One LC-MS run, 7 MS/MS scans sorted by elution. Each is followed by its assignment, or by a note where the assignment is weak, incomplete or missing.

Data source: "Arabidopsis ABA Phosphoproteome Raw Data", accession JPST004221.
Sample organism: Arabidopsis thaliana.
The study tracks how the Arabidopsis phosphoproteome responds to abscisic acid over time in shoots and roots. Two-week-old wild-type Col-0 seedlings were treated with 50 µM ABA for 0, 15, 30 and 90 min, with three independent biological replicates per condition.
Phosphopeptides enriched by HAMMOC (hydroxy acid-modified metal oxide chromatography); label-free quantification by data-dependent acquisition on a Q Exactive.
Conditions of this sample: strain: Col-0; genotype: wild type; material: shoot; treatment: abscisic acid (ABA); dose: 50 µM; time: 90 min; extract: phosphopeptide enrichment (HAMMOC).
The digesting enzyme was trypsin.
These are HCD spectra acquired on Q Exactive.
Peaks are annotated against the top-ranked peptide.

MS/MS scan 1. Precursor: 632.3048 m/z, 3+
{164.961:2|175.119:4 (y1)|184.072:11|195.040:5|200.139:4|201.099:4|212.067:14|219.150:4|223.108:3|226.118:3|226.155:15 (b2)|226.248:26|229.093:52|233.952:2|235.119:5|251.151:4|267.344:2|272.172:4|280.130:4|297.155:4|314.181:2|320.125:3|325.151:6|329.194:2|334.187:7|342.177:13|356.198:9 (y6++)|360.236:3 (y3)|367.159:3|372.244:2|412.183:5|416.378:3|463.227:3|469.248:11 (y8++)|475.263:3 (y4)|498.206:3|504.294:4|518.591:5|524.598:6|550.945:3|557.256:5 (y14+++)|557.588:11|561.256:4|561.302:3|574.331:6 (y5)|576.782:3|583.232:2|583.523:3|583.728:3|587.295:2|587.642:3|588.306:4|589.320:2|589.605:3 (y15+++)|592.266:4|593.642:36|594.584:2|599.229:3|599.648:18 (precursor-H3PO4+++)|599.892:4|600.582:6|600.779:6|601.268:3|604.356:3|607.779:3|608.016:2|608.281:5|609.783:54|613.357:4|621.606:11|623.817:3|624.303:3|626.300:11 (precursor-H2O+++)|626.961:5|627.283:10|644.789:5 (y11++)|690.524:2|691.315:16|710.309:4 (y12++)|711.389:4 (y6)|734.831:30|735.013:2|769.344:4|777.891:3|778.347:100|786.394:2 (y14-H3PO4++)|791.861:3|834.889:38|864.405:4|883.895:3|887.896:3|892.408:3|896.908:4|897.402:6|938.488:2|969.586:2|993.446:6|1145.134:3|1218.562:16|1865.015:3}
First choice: KPHLMPSS[+79.9663]PEHVDGKR
Estimated probability: 50%
Runners-up: KPHLMPS[+79.9663]SPEHVDGKR (40%)
Apparently also in the isolation window: NNISSYPQETSDREEK, 3+, precursor 632.96. Ions: b2 229.093, b3 342.177, y4 561.302, y7 864.405, y8 993.446, y10 1218.562

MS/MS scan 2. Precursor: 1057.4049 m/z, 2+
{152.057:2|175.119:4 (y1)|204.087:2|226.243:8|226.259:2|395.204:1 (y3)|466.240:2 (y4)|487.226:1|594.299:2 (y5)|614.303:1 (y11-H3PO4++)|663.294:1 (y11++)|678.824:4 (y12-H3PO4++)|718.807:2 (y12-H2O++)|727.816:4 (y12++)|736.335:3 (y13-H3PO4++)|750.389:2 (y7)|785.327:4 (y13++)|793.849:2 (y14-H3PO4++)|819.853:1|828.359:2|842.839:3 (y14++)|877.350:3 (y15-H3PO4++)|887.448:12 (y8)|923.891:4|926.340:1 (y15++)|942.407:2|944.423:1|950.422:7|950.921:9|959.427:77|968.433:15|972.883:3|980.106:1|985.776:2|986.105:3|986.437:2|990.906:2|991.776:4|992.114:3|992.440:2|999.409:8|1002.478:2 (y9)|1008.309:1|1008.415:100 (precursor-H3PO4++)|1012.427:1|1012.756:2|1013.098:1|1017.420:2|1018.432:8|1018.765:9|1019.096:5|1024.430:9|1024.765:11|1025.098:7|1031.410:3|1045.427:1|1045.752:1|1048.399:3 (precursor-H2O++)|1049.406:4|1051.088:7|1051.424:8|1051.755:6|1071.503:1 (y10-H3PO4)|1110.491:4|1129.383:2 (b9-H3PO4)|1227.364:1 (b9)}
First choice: VYS[+79.9663]DDERS[+79.9663]DHGVQAGYR
Estimated probability: 99%

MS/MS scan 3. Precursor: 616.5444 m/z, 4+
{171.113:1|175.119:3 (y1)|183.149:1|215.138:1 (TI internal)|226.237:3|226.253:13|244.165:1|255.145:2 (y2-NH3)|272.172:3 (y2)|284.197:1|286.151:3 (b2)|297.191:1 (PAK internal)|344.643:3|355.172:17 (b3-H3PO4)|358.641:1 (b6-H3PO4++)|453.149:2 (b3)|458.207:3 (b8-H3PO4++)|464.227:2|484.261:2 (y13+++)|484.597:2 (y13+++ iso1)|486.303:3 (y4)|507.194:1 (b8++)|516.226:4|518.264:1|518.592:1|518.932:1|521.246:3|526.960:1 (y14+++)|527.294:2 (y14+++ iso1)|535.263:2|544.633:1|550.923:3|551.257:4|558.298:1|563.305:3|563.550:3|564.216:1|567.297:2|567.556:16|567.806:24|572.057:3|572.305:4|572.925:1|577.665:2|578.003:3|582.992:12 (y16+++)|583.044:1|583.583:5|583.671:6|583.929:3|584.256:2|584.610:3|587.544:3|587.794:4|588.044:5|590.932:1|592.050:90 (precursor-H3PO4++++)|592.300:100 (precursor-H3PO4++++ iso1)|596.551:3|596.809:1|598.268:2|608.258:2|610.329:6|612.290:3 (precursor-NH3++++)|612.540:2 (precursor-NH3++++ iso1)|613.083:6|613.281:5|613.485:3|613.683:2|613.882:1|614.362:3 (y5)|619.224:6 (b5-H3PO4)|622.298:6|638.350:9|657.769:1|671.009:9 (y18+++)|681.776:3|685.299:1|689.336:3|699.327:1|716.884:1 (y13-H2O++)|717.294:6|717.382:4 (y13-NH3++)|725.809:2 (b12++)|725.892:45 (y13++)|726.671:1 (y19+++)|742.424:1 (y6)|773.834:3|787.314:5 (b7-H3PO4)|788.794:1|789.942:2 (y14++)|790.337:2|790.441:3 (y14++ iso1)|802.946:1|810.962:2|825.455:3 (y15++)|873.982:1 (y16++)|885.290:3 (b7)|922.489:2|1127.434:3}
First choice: RES[+79.9663]PS[+79.9663]PAKPSRPSPSQQTIPR
Estimated probability: 99%

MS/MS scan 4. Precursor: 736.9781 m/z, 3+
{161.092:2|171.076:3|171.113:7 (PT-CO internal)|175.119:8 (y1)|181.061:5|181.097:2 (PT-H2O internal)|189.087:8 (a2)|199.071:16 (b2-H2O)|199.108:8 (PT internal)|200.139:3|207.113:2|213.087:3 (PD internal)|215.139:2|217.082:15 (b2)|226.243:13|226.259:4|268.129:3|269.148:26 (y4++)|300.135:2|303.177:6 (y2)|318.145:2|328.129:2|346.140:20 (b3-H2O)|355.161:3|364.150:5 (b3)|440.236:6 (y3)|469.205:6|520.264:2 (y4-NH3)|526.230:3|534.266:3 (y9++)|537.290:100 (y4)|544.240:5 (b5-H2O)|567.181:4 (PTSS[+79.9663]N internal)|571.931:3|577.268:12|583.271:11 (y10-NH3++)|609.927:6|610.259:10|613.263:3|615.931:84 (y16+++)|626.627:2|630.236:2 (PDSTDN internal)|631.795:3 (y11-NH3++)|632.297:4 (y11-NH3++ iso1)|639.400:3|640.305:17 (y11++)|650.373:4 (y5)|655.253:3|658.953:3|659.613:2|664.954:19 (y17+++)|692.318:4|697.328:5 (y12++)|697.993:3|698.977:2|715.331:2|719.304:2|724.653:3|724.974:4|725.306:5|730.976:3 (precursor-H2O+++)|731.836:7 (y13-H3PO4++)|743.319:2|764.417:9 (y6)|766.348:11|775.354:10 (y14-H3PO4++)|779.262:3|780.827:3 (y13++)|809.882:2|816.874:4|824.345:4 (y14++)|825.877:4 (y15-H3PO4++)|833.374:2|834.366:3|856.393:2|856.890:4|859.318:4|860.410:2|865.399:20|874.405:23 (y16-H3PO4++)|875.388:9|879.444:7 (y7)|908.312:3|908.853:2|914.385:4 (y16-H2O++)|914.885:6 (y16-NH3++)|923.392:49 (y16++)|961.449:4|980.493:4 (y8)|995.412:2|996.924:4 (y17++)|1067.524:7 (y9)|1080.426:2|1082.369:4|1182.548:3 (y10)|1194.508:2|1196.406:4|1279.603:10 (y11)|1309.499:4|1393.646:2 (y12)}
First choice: ESFPTSS[+79.9663]NPDSTDNIPHQR
Estimated probability: 98%

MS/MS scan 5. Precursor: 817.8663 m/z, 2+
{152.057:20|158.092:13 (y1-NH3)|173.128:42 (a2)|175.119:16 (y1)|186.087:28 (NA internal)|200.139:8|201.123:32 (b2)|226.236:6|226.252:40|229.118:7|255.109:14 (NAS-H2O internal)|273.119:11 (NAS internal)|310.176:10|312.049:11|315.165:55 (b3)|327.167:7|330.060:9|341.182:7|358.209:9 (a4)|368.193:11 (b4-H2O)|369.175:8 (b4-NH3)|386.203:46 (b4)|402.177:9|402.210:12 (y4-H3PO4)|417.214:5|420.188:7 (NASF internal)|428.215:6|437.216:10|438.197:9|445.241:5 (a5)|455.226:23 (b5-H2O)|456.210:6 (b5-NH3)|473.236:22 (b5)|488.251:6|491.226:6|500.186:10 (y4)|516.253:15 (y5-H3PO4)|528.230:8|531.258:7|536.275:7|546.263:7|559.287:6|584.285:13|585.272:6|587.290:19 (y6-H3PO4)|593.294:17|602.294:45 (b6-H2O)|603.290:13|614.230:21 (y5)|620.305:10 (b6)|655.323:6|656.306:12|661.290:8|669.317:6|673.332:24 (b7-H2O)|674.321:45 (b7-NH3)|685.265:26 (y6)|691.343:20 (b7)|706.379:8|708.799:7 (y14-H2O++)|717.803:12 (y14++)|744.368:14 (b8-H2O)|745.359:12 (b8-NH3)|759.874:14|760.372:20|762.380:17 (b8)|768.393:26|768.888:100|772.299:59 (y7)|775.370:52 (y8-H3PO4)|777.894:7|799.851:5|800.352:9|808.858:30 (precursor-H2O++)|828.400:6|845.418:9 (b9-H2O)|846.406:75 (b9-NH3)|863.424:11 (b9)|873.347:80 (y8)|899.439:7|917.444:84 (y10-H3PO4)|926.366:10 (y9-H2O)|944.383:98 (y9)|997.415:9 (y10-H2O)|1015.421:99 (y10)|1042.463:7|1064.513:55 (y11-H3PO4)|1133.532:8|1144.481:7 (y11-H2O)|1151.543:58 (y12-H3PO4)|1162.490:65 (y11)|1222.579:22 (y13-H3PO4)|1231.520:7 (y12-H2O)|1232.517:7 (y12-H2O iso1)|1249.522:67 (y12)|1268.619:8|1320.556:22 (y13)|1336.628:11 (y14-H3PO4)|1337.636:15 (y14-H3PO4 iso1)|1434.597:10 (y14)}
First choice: SLNASFAATSANS[+79.9663]ASR
Estimated probability: 90%
Runners-up: SLNASFAATSANSAS[+79.9663]R (5%)

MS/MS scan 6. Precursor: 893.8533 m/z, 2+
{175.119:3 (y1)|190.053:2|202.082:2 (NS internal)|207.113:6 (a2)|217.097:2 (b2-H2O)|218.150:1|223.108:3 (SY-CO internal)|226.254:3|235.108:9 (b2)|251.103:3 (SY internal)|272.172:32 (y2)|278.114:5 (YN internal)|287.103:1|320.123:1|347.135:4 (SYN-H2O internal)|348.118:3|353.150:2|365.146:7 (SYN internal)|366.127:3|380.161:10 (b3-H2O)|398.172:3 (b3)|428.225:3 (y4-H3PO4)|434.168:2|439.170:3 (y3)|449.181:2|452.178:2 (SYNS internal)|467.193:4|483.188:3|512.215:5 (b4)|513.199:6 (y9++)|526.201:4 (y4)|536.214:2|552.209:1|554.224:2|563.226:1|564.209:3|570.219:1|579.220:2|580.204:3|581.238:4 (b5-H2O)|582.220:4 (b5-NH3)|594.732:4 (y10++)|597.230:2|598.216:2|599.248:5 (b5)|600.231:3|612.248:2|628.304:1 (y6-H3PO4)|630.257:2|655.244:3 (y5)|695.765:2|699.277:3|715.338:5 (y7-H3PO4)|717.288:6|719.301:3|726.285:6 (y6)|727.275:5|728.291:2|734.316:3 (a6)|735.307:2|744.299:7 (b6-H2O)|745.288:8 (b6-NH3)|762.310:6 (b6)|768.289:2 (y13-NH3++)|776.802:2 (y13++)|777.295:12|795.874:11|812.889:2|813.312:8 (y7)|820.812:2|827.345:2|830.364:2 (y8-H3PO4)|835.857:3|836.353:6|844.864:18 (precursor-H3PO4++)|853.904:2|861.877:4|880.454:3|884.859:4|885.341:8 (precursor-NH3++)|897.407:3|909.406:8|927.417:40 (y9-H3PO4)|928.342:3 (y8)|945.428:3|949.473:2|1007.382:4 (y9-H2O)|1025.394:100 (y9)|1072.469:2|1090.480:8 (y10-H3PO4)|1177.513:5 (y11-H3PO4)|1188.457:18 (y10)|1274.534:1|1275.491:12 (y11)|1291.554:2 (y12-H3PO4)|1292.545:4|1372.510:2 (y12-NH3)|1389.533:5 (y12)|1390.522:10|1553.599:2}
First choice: FSYNSYPDSAESS[+79.9663]PR
Estimated probability: 98%

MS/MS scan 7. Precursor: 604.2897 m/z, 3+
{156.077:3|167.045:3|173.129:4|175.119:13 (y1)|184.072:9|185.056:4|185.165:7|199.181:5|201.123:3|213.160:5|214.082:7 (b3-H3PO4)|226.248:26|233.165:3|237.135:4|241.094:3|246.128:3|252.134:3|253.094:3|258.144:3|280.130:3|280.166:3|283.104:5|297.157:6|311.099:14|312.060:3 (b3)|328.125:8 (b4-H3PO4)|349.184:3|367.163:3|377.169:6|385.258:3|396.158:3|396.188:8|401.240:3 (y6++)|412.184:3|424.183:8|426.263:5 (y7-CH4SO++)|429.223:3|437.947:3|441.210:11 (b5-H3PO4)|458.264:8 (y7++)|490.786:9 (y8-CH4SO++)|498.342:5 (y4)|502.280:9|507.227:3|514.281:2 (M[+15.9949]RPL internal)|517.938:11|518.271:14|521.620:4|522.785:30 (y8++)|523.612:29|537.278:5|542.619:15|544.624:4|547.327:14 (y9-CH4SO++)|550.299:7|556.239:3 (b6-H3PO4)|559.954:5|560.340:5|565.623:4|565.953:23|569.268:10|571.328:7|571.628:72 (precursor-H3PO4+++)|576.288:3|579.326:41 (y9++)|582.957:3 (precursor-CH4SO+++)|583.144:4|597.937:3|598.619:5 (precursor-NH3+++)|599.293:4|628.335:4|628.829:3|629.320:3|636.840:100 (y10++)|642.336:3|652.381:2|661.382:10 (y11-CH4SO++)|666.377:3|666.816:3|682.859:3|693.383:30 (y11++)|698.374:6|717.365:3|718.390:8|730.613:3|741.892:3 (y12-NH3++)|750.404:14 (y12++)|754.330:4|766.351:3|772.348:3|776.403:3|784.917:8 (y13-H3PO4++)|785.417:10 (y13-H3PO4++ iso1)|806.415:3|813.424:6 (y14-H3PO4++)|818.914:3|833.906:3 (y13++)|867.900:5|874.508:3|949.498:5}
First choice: SGS[+79.9663]NLDIENM[+15.9949]RPLIR
Estimated probability: 98%